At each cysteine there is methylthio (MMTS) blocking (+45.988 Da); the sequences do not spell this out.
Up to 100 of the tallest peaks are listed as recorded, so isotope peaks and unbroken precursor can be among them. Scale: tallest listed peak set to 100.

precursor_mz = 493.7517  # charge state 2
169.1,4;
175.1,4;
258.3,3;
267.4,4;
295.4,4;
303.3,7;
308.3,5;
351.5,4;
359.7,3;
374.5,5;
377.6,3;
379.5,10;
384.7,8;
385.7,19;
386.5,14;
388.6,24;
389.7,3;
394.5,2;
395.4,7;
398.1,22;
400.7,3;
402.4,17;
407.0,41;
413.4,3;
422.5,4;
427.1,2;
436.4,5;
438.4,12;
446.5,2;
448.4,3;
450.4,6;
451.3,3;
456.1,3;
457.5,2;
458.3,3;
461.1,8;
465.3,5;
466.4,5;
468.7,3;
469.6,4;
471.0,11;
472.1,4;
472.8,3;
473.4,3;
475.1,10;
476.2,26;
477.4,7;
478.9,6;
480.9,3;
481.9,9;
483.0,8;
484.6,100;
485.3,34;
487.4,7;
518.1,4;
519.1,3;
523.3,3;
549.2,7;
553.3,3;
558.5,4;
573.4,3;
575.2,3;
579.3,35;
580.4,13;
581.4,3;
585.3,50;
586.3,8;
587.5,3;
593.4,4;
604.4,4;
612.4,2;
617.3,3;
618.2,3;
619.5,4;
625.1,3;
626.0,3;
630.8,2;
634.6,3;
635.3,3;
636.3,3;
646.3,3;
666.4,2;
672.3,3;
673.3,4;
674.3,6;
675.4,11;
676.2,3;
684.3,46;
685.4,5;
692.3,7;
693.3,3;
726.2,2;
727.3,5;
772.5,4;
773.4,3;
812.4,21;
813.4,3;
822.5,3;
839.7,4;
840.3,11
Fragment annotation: b2 = 175.1, y7^2 = 407.0, y4 = 438.4, prec-18^2 = 484.6, b5 = 549.2, y5 = 585.3, y5 13C = 586.3, b6 = 636.3, y6 = 684.3, y6 13C = 685.4, y7 = 812.4, y7 13C = 813.4, b8 = 840.3
Candidate: SSQVFSGFK (confident, 99%)
Calculated mass: 985.4869 Da; Precursor error: +2.0 ppm; Intensity explained: 37%; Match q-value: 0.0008; Taxon: Bemisia tabaci; Order not fixed by the main ion series: G7-F8

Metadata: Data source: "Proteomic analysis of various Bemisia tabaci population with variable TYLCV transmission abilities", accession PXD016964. The biological source of the sample is Bemisia tabaci. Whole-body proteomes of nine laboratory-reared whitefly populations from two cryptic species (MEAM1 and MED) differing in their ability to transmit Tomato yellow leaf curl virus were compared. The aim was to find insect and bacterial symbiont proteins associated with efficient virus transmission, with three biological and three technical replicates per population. Adults ground in liquid nitrogen, TCA-acetone precipitation, urea solubilisation, DTT reduction, MMTS blocking, trypsin digestion, SPE desalting; nanoLC C18 on LTQ Orbitrap Velos, top-10 DDA, triplicate injections with blanks. Protease: trypsin. The instrument used was LTQ Orbitrap Velos. Expect fragment mass errors of up to 0.5 m/z.